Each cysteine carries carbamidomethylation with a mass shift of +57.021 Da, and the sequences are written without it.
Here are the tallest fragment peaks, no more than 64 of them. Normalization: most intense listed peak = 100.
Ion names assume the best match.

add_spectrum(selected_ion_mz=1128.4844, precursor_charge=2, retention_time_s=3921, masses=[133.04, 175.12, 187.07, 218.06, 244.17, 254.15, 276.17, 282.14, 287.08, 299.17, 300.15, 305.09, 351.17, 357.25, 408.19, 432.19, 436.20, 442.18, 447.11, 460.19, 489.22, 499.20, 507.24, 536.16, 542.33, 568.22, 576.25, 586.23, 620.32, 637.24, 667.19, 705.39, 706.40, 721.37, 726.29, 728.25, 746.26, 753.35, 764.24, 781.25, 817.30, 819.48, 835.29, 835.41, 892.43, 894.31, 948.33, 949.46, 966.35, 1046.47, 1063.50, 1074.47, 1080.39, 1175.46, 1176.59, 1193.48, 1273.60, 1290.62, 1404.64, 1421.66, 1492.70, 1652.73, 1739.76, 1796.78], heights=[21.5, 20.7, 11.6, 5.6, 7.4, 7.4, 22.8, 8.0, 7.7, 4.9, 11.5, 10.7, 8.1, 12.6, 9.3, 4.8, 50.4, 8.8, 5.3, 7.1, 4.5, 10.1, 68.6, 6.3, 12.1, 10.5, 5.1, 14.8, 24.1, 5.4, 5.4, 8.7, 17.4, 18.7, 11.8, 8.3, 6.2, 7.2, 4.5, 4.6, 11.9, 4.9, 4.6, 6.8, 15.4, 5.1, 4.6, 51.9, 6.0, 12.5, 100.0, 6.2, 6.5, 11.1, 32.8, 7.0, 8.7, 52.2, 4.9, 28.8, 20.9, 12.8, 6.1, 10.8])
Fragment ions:
y1 +R: 175.12
y2 +T: 276.17
y3 +C: 436.20
y4 +A: 507.24
y5 +L: 620.32
y6 +T: 721.37
y7 +N: 835.41
y8 +G: 892.43
y9 +G: 949.46
y10 +N: 1063.50
y11 +I: 1176.59
y12 +N: 1290.62
y13 +M: 1421.66
y14 +A: 1492.70
y15 +C: 1652.73
y16 +S: 1739.76
y17 +G: 1796.78
b2 +EG: 187.07
b3 +I: 300.15
b4 +C: 460.19
b9: 966.35
b10 +N: 1080.39
b11 +I: 1193.48
y10-NH3: 1046.47
y12-NH3: 1273.60
y13-NH3: 1404.64
b3-H2O: 282.14
b4-H2O: 442.18
b5-H2O: 499.20
b6-H2O: 586.23
b7-H2O: 746.26
b8-H2O: 817.30
b9-H2O: 948.33
b11-H2O: 1175.46
a4: 432.19
int(CG): 218.06
int(CGS-H2O): 287.08
int(CGS): 305.09
immonium C(cam): 133.04
Rank 1: EGICGSCAMNINGGNTLACTR [99%]
Calculated mass: 2254.9551 Da; Precursor error: -0.4 ppm; Residues whose order the peaks leave open: E1-G2

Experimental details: The study covers Homo sapiens and Mus musculus. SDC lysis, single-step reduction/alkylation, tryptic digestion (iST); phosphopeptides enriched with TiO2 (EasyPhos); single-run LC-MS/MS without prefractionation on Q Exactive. The sample: material: pancreatic islets. Proteins were subjected to digestion with trypsin. These are HCD spectra acquired on Q Exactive.